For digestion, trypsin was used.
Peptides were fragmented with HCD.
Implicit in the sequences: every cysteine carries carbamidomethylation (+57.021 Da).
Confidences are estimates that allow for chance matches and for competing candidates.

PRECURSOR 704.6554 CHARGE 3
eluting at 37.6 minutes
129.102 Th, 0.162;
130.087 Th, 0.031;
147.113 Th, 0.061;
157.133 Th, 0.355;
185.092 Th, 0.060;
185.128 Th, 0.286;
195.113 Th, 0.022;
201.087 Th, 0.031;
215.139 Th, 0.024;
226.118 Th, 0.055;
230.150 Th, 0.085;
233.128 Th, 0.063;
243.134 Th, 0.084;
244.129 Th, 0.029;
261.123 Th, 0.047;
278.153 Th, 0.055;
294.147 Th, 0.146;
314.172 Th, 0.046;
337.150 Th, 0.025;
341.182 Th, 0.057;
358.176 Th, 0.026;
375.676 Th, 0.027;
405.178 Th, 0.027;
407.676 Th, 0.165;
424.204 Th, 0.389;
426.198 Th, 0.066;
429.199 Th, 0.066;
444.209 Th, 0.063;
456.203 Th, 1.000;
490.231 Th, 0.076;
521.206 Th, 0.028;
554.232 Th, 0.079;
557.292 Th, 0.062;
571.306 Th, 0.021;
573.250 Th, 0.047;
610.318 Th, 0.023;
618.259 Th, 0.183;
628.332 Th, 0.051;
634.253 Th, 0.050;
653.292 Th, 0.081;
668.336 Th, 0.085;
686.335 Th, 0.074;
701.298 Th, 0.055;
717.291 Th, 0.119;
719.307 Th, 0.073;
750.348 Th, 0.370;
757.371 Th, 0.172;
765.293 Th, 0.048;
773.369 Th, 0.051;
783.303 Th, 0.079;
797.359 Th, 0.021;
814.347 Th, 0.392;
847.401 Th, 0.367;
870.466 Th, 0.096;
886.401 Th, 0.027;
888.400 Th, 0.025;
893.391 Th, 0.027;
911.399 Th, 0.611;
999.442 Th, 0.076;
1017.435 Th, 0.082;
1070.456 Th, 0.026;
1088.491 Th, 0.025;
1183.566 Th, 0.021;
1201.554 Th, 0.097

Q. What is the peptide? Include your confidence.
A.
  LAEDKAELESDPPYMEM(+15.99)K - highly likely
  LAEDKAELESDPPYM(+15.99)EMK - less likely
Positional isomers that this scan does not fully resolve.

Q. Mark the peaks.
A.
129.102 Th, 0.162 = y1-H2O;
130.087 Th, 0.031 = y1-NH3;
147.113 Th, 0.061 = y1;
157.133 Th, 0.355 = a2;
185.092 Th, 0.060 = none;
185.128 Th, 0.286 = b2;
195.113 Th, 0.022 = internal-PP;
201.087 Th, 0.031 = internal-AE;
215.139 Th, 0.024 = internal-EL-CO;
226.118 Th, 0.055 = none;
230.150 Th, 0.085 = y2-CH4SO;
233.128 Th, 0.063 = internal-PY-CO;
243.134 Th, 0.084 = internal-EL;
244.129 Th, 0.029 = internal-DK;
261.123 Th, 0.047 = internal-PY;
278.153 Th, 0.055 = none;
294.147 Th, 0.146 = y2;
314.172 Th, 0.046 = b3;
337.150 Th, 0.025 = none;
341.182 Th, 0.057 = none;
358.176 Th, 0.026 = internal-PPY;
375.676 Th, 0.027 = y6-CH4SO++;
405.178 Th, 0.027 = y3-H2O;
407.676 Th, 0.165 = y6++;
424.204 Th, 0.389 = y7-CH4SO++;
426.198 Th, 0.066 = none;
429.199 Th, 0.066 = b4;
444.209 Th, 0.063 = internal-AEDK;
456.203 Th, 1.000 = y7++;
490.231 Th, 0.076 = y4-CH4SO;
521.206 Th, 0.028 = internal-PYME;
554.232 Th, 0.079 = y4;
557.292 Th, 0.062 = b5;
571.306 Th, 0.021 = none;
573.250 Th, 0.047 = none;
610.318 Th, 0.023 = b6-H2O;
618.259 Th, 0.183 = internal-PPYME;
628.332 Th, 0.051 = b6;
634.253 Th, 0.050 = none;
653.292 Th, 0.081 = y5-CH4SO;
668.336 Th, 0.085 = none;
686.335 Th, 0.074 = none;
701.298 Th, 0.055 = none;
717.291 Th, 0.119 = y5;
719.307 Th, 0.073 = none;
750.348 Th, 0.370 = y6-CH4SO;
757.371 Th, 0.172 = b7;
765.293 Th, 0.048 = internal-PPYMEM(+15.99);
773.369 Th, 0.051 = none;
783.303 Th, 0.079 = none;
797.359 Th, 0.021 = none;
814.347 Th, 0.392 = y6;
847.401 Th, 0.367 = y7-CH4SO;
870.466 Th, 0.096 = b8;
886.401 Th, 0.027 = none;
888.400 Th, 0.025 = none;
893.391 Th, 0.027 = y7-H2O;
911.399 Th, 0.611 = y7;
999.442 Th, 0.076 = none;
1017.435 Th, 0.082 = none;
1070.456 Th, 0.026 = none;
1088.491 Th, 0.025 = none;
1183.566 Th, 0.021 = none;
1201.554 Th, 0.097 = b11